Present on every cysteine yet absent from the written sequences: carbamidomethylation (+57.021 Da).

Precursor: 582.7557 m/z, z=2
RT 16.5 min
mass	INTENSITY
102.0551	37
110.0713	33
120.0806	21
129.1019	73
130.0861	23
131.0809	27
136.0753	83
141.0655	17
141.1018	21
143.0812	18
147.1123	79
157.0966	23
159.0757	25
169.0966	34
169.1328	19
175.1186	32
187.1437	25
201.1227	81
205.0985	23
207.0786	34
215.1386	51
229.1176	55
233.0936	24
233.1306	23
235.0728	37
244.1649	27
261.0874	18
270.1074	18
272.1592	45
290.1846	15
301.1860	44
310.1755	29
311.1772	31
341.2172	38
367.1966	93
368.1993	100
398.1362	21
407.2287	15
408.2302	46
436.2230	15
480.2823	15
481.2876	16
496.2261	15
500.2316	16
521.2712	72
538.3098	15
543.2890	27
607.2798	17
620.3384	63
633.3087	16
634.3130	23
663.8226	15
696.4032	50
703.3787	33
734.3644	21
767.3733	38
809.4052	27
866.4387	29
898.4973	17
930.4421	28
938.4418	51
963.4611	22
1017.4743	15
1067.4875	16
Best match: M(+15.99)SYM(+15.99)VGYGPK
Posterior probability: 99%
Mods: oxidation on M1 and oxidation on M4
Calculated mass: 1163.4991 Da
Precursor mass error: -1.9 ppm
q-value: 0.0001
Order not fixed by the main ion series: G6-Y7
Fragment annotation: [(129.1019, "y1-H2O"), (130.0861, "y1-NH3"), (136.0753, "immonium Y"), (147.1123, "y1"), (207.0786, "a2"), (235.0728, "b2"), (244.1649, "y2"), (301.1860, "y3"), (398.1362, "b3"), (500.2316, "y9-H2O(2+)"), (521.2712, "y5"), (620.3384, "y6"), (703.3787, "y7-CH4SO"), (767.3733, "y7"), (866.4387, "y8-CH4SO"), (930.4421, "y8"), (1017.4743, "y9")]

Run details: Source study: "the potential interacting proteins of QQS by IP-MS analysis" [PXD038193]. Sample: Arabidopsis thaliana. Proteins were digested with trypsin. Acquisition details: instrument LTQ, fragmentation HCD.